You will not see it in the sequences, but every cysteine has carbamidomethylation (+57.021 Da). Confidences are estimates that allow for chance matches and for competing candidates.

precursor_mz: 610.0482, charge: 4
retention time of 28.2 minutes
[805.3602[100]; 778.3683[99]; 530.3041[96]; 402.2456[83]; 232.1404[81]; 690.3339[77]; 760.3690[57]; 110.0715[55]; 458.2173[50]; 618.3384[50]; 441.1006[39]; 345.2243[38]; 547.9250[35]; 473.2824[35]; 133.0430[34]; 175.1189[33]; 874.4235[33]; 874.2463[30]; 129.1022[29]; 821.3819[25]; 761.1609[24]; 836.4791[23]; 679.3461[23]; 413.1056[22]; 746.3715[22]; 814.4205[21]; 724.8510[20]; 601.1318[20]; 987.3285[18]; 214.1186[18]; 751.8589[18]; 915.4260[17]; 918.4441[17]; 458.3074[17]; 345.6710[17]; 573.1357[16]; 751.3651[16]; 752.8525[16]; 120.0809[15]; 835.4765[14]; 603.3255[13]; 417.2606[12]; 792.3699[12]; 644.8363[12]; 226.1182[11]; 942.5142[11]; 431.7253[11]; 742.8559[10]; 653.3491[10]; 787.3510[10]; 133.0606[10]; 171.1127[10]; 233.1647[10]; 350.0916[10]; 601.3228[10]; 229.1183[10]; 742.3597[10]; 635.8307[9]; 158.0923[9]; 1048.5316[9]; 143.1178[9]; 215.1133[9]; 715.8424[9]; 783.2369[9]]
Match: FLREGPNKTGTSCALDCGAGIGR
Certainty: 0.99
Modified residues: only the fixed ones | Molecular formula: C100H165N33O34S2 | Precursor error: -0.0 ppm | Intensity explained: 55% | Cleavages seen: 16 of 22 | Observed mass: 2436.164 Da
Peak assignments:
175.1189,y1+ +R
232.1404,y2+ +G
345.2243,y3+ +I
402.2456,y4+ +G
473.2824,y5+ +A
530.3041,y6+ +G
690.3339,y7+ +C
345.6710,y7++
805.3602,y8+ +D
918.4441,y9+ +L
417.2606,b3+ +FLR
603.3255,b5+ +EG
814.4205,b7+ +PN
942.5142,b8+ +K
601.3228,b11++ +TGT
644.8363,b12++ +S
724.8510,b13++ +C
760.3690,b14++ +A
874.4235,b16++ +LD
158.0923,y1-NH3+
215.1133,y2-NH3+
787.3510,y8-H2O+
635.8307,b12-H2O++
715.8424,b13-H2O++
751.3651,b14-H2O++
751.8589,b14-NH3++
233.1647,a2+
143.1178,int(GI-CO)
171.1127,int(GI)
229.1183,int(LD)
120.0809,immonium F
133.0430,immonium C(cam)

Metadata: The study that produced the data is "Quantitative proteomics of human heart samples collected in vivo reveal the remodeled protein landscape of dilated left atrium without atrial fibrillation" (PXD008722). Species of origin: Homo sapiens. Experimental condition: material: right atrium biopsy; clinical group: mitral valve regurgitation; fraction: 10. Protein cleavage by trypsin. The fragmentation method was HCD, and the measurements were made on Q Exactive.